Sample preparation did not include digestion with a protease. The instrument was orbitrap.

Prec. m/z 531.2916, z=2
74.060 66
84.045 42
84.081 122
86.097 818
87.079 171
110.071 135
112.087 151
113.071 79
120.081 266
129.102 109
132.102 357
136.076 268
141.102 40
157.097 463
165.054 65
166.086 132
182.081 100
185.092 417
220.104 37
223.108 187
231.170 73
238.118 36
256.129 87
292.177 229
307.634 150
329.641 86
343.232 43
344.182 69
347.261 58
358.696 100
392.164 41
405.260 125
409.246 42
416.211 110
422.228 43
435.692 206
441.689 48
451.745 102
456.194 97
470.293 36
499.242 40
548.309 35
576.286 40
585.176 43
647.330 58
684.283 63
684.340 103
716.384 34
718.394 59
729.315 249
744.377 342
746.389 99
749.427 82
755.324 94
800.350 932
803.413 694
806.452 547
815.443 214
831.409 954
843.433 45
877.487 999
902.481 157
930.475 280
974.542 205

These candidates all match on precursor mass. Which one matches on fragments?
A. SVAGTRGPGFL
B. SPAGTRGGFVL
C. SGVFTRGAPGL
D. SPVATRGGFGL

Answer: B
How many b and y ions match? 4 for A, 12 for B, 3 for C and 5 for D.

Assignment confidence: 99%
Assigned peaks:
877.49	y9
831.41	b9
86.10	immonium L/I
803.41	a9
806.45	y8
157.10	a2
185.09	b2
132.10	y1
930.48	b10
120.08	immonium F
974.54	y10
902.48	a10
112.09	immonium R-NH3
416.21	b9++
684.34	b8
256.13	b3
749.43	y7
231.17	y2
74.06	immonium T
238.12	b3-H2O